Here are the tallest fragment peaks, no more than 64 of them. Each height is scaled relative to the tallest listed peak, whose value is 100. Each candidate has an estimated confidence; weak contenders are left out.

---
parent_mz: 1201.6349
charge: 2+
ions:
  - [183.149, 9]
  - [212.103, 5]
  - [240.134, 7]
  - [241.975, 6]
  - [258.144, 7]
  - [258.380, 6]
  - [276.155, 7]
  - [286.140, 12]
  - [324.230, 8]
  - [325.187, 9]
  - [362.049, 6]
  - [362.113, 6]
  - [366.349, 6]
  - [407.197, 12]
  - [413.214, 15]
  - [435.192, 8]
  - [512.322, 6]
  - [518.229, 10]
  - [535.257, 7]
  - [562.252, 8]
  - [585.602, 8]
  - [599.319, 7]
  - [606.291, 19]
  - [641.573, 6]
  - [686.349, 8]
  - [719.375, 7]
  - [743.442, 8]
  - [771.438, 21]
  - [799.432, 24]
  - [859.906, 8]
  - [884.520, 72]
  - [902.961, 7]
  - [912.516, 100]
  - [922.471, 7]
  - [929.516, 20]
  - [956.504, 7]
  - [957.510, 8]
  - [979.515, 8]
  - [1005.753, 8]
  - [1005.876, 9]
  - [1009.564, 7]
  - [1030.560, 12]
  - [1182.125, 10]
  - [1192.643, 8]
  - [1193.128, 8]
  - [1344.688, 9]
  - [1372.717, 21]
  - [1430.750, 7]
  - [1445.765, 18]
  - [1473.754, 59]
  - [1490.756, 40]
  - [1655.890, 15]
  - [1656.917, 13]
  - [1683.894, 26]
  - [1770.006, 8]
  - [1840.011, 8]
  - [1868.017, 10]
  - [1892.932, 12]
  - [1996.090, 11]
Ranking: {"[Formyl]-RLDSVSILPSFETPILAQMEK": "75%"}
Neutral mass: 2401.255 Da
Identified fragments: 258.144 y2-18, 276.155 y2, 324.230 int(ILP), 407.197 y3, 413.214 b3, 518.229 y4-17, 535.257 y4, 562.252 int(PSFET), 599.319 b5, 606.291 y5, 686.349 b6, 719.375 y6, 771.438 a7, 799.432 b7, 884.520 a8, 912.516 b8, 929.516 y8, 1009.564 b9, 1030.560 y9, 1192.643 p-18^2, 1193.128 p-17^2, 1372.717 b12, 1445.765 a13, 1473.754 b13, 1490.756 y13, 1655.890 a15, 1683.894 b15, 1840.011 a17, 1868.017 b17, 1996.090 b18

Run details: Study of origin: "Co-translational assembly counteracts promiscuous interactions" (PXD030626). In terms of species, the sample is from Saccharomyces cerevisiae. Sample conditions: material: affinity pull-down eluate. Proteins were cut into peptides with trypsin. Instrument: Orbitrap Fusion Lumos. Note that fragments of known charge are reported as if singly charged.